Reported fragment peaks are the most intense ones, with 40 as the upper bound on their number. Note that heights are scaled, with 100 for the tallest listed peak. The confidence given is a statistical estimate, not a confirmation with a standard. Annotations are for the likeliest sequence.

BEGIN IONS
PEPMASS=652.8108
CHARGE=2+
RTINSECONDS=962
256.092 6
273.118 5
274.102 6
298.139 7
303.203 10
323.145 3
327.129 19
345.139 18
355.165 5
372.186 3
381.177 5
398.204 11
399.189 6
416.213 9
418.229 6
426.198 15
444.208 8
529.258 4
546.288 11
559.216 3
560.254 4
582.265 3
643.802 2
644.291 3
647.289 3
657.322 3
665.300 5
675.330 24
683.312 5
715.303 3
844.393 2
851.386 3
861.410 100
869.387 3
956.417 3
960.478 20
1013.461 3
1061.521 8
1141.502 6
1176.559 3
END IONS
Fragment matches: 861.410 (y7), 675.330 (y6), 960.478 (y8), 327.129 (b4-H2O), 345.139 (b4), 426.198 (b5-H2O), 546.288 (y5), 303.203 (y3), 416.213 (a5), 1061.521 (y9), 444.208 (b5), 418.229 (y4), 256.092 (internal GDT-H2O), 274.102 (internal GDT), 529.258 (y5-NH3), 657.322 (y6-H2O), 644.291 (prec-NH3 2+), 559.216 (internal WEQD), 1176.559 (y10), 643.802 (prec-H2O 2+)
Call: AGDTVWEQDGVK
Conf.: confident, 99%
Modified residues: none
Elemental formula: C56H85N15O21
Theoretical neutral mass: 1303.6044 Da
Mass error: +2.0 ppm
Share of listed intensity explained: 76%
Precursor neutral mass: 1303.607 Da
Order not shown by the fragments: A1-G2, G10-K12

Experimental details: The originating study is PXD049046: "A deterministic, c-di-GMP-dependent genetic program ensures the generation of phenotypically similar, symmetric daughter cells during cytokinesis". Species: Myxococcus xanthus. The study asks how the diguanylate cyclase DmxA is recruited to the cell division site in Myxococcus xanthus and how its cytokinesis-timed c-di-GMP burst yields phenotypically similar daughter cells. Proximity labelling with miniTurbo-tagged baits (DmxA, FtsK) versus an sfGFP-miniTurbo control was used in cephalexin-treated cells to find divisome partners. Digested with trypsin. MS2 spectra: HCD, acquired on Orbitrap Exploris 480.